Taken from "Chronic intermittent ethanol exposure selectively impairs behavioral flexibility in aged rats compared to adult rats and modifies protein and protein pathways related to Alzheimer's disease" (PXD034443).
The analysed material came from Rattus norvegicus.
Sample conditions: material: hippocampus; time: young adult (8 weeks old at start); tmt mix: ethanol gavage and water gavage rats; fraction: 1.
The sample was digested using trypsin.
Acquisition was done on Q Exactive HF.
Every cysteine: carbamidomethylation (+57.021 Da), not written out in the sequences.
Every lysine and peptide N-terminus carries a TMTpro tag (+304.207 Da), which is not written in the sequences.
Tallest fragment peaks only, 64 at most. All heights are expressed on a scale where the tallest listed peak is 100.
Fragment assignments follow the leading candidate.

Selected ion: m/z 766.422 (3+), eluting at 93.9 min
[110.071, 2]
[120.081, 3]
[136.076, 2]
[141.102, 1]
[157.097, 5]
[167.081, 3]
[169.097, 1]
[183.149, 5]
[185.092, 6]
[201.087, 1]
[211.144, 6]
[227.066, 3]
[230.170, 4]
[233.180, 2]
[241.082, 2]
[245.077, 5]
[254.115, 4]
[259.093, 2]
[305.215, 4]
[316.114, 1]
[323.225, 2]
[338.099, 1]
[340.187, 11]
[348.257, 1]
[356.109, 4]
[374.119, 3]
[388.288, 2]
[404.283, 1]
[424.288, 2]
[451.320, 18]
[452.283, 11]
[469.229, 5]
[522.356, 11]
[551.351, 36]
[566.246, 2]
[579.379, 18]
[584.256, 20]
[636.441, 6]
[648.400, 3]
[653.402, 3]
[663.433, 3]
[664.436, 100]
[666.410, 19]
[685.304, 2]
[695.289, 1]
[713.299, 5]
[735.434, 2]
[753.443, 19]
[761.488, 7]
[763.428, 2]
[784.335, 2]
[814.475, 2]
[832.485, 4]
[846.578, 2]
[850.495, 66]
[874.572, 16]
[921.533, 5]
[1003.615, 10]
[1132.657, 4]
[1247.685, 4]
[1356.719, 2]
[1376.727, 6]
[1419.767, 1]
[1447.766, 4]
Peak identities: b3 (664.436) | y6 (850.495) | b2 (551.351) | int. PLEED (584.256) | y4 (666.410) | y5 (753.443) | y1 (451.320) | y3 (579.379) | b5 (874.572) | int. PLE (340.187) | b1 (452.283) | y2 (522.356) | b6 (1003.615) | b4 (761.488) | b9 (1376.727) | int. IP (211.144) | int. PS (185.092) | a3 (636.441) | int. IP-CO (183.149) | int. PLEE (469.229) | int. PLEEDE (713.299) | int. ED (245.077) | y7 (921.533) | int. PS-CO (157.097) | b8 (1247.685) | b10 (1447.766) | y6-H2O (832.485) | int. EED-H2O (356.109) | whole tag (305.215) | b7 (1132.657) | int. EED (374.119) | y4-H2O (648.400) | int. PS-H2O (167.081) | imm. F (120.081) | int. ED-H2O (227.066) | y5-H2O (735.434) | int. EE-H2O (241.082) | a1 (424.288) | a5 (846.578) | int. EE (259.093) | int. EA (201.087) | int. DEA (316.114) | int. AP-CO (141.102) | int. AP (169.097) | a10 (1419.767)
Likeliest peptide: FVIPLEEDEAPSSGAK
Confidence: firm
Molecular formula: C91[13C]14H167N19[15N]4O33
Calculated mass: 2296.2448 Da
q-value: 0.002
Protein: ERCC excision repair 1, endonuclease non-catalytic subunit (Ercc1, A0ABK0LQQ1)
Measured neutral mass: 2296.244 Da